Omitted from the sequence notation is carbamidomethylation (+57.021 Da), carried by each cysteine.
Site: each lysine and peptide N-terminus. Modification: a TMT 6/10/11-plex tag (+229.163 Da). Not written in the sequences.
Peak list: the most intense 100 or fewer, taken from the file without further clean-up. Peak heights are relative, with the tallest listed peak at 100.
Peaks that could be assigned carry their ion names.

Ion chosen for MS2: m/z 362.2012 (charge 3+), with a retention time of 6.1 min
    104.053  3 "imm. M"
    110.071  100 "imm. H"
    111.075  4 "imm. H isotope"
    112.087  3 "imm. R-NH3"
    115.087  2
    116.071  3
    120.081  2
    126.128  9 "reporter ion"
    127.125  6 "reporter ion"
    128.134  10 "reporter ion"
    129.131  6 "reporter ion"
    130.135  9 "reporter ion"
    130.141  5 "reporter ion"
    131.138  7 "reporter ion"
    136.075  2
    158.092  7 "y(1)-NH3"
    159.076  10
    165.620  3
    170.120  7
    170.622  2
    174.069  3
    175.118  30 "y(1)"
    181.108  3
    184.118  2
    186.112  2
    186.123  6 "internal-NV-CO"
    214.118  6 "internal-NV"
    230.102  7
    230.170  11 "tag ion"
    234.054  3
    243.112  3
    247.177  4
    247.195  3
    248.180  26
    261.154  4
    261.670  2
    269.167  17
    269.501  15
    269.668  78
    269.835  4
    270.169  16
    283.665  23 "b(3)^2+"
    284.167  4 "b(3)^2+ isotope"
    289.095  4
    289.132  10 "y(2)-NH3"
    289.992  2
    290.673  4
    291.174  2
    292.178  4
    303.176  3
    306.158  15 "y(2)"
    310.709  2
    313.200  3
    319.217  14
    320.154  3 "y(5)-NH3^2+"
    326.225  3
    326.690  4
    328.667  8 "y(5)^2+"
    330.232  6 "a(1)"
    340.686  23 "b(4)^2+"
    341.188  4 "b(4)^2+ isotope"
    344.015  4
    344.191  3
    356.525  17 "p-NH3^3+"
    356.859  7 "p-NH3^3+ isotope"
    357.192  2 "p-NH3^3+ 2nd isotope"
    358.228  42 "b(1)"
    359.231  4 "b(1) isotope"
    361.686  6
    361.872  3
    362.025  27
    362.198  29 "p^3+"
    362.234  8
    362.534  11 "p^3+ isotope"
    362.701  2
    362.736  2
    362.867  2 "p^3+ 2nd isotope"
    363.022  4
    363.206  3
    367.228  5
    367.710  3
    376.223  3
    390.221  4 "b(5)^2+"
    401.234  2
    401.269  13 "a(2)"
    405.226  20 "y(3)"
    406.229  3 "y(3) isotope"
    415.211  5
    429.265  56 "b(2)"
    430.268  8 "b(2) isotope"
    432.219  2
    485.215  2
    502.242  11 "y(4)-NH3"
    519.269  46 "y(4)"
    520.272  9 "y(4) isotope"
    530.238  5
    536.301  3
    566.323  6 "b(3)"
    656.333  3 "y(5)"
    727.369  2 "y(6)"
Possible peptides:
1. QAHNVMR (0.99)
Modifications: only the fixed ones; Elemental formula: C42[13C]4H78N15[15N]O12S; Error: +0.7 ppm; Bond coverage: 6 of 6; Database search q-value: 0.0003; From protein: Tryptophan synthase beta chain (trpB, A0ABX6NHZ3); Residues: 147-153; Species: Oceanidesulfovibrio marinus; Measured neutral mass: 1083.582 Da; Stretches of unproven order: none

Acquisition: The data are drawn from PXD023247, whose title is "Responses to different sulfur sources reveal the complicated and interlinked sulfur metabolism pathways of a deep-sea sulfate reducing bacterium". Taxonomy: Oceanidesulfovibrio marinus. Enzymatic digestion was performed using trypsin. Mass spectrometer Q Exactive Plus, fragmentation HCD.